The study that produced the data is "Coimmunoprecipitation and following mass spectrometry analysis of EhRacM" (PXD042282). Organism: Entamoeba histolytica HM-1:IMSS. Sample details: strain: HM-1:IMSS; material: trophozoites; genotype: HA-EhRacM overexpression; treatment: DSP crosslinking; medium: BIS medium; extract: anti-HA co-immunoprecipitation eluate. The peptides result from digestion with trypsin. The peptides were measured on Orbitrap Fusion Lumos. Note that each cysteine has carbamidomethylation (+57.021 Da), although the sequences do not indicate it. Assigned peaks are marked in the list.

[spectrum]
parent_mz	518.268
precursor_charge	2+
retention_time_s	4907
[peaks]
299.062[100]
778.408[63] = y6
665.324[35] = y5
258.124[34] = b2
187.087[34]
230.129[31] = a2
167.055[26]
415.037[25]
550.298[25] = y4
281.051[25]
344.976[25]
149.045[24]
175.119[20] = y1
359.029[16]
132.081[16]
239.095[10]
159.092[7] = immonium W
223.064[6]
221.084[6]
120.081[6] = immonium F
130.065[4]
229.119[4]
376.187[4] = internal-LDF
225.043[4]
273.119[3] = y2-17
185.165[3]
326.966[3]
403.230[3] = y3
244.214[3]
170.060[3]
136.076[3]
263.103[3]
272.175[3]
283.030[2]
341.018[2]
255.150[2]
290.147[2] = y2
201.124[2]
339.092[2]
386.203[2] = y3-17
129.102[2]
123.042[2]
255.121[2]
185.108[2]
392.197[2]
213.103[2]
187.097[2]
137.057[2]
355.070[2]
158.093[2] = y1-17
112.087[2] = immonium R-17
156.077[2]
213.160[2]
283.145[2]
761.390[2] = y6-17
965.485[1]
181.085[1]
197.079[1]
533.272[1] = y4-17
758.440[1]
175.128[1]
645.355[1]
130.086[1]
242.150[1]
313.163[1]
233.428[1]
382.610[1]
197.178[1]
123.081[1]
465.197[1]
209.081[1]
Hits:
1) AWLDFLDR | very high
Mods: none
Elemental formula: C49H70N12O13
Theoretical neutral mass: 1034.5185 Da
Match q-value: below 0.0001
Source protein: Rho guanine nucleotide exchange factor, putative (EHI_081280, C4M5B3)
Position in protein: 733-740
Protein's organism: Entamoeba histolytica
Order not fixed by the main ion series: A1-W2